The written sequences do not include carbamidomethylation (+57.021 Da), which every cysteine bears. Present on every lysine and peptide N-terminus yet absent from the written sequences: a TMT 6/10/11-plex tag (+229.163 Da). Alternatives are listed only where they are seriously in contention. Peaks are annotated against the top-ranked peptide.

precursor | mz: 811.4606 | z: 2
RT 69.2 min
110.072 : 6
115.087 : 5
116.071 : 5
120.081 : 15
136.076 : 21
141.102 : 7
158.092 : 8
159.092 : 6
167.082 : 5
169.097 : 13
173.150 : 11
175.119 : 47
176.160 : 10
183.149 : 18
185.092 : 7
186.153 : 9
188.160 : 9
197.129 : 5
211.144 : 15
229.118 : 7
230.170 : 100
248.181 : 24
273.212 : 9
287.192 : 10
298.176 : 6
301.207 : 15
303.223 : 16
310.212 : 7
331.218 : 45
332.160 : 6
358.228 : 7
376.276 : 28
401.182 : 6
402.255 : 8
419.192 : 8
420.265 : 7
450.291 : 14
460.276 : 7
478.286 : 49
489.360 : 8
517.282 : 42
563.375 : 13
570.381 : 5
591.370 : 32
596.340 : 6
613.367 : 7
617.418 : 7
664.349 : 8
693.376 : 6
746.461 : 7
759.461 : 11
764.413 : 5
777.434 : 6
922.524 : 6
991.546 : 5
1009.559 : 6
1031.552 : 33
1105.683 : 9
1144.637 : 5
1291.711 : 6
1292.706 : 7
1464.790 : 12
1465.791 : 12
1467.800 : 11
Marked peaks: [(120.081, "imm F"), (136.076, "imm Y"), (141.102, "internal PA-CO"), (158.092, "y1-NH3"), (167.082, "internal SP-H2O"), (169.097, "internal PA"), (175.119, "y1"), (183.149, "internal LP-CO"), (185.092, "internal SP"), (211.144, "internal LP"), (229.118, "internal VE"), (230.170, "intact tag"), (298.176, "internal SPI"), (303.223, "a1"), (310.212, "internal PIV"), (331.218, "b1"), (332.160, "internal PAY"), (419.192, "internal PAYS"), (450.291, "a2"), (460.276, "b2-H2O"), (478.286, "b2"), (563.375, "a3"), (591.370, "b3"), (596.340, "y5-NH3"), (613.367, "y5"), (759.461, "b5"), (922.524, "b6"), (991.546, "b7-H2O"), (1009.559, "b7"), (1031.552, "y9"), (1144.637, "y10"), (1291.711, "y11"), (1292.706, "y11 M+1")]
Matches:
  TFLPAYSPIVER (99%)
Modified residues: only the fixed ones
Precursor mass error: -0.7 ppm
Share of listed intensity explained: 64%
Bonds covered: 7 of 11
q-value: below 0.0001
Observed mass: 1620.907 Da
Residues whose order the peaks leave open: P4-A5, P8-E11

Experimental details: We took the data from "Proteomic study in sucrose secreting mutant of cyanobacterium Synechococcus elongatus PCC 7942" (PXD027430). Sample source (organism): Synechococcus elongatus PCC 7942 = FACHB-805. Conditions of this sample: strain: PCC 7942. The protease used was trypsin. Which instrument? Q Exactive HF.